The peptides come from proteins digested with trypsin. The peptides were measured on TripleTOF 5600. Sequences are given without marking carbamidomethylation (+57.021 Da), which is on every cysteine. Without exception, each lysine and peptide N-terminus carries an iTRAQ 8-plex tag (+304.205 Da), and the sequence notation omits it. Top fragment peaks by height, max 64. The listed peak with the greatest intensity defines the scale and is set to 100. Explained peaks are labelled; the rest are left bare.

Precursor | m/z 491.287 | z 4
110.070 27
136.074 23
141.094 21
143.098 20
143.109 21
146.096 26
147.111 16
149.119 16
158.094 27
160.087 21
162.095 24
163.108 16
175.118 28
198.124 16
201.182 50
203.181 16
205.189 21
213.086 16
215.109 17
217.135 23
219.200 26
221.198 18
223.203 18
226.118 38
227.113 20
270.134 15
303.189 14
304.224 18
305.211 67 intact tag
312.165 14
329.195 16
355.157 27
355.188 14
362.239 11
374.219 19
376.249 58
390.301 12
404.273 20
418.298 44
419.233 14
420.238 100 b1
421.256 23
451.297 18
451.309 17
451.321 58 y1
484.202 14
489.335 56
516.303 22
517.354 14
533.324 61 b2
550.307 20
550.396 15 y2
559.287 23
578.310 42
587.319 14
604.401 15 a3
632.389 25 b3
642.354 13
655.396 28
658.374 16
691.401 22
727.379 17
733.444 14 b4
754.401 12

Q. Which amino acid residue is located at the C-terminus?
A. Lysine (K)

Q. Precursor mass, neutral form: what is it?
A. Take the m/z, subtract 1.00728, multiply what remains by 4, and you get 1961.119 Da.

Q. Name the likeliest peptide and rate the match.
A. DIVTPVPQEEVK [99%]

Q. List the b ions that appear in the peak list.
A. b1, b2, b3 and b4.